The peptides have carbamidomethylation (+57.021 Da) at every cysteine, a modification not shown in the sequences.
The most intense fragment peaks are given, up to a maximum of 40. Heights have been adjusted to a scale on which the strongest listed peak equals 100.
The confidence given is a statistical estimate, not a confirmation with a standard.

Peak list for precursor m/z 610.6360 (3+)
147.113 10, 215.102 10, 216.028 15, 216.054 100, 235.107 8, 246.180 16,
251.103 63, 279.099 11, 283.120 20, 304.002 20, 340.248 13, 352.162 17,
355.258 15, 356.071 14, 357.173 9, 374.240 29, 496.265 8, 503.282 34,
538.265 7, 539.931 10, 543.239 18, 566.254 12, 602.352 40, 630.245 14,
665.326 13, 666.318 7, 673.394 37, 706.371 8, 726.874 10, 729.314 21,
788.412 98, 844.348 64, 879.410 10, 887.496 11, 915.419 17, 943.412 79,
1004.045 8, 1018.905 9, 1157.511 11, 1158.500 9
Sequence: DYVDHVDVVDAVEGAVK (99%)
PTMs: none
Molecular formula: C80H124N20O29
Bonds covered: 13 of 16
Protein: Arrestin 3a, retinal (X-arrestin) isoform X1 (arr3a, A0AC58GJK7)
Position in protein: 92-108
Protein's organism: Danio rerio
Precursor neutral mass: 1828.886 Da
Fragment matches:
147.113 10 y1, 215.102 10 int. VD, 216.028 15 n/a, 216.054 100 n/a, 235.107 8 n/a, 246.180 16 y2,
251.103 63 a2, 279.099 11 b2, 283.120 20 n/a, 304.002 20 n/a, 340.248 13 n/a, 352.162 17 int. VDH,
355.258 15 n/a, 356.071 14 n/a, 357.173 9 n/a, 374.240 29 y4, 496.265 8 n/a, 503.282 34 y5,
538.265 7 n/a, 539.931 10 n/a, 543.239 18 n/a, 566.254 12 n/a, 602.352 40 y6, 630.245 14 b5,
665.326 13 n/a, 666.318 7 n/a, 673.394 37 y7, 706.371 8 n/a, 726.874 10 y14++, 729.314 21 b6,
788.412 98 y8, 844.348 64 b7, 879.410 10 n/a, 887.496 11 y9, 915.419 17 a8, 943.412 79 b8,
1004.045 8 n/a, 1018.905 9 n/a, 1157.511 11 b10, 1158.500 9 n/a

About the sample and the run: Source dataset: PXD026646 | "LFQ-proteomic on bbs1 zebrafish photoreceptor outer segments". Organism(s): Danio rerio. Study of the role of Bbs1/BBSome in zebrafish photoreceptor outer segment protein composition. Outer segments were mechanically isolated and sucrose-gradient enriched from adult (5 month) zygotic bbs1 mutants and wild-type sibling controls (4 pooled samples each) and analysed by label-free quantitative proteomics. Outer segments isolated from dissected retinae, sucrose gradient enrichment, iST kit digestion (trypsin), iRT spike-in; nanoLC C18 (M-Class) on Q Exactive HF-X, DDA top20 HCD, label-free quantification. Sample conditions: material: photoreceptor outer segments (retina); genotype: wild type sibling; time: adult, 5 months; extract: sucrose gradient enriched outer segments. The peptides come from proteins digested with trypsin. Precursor fragmentation: HCD.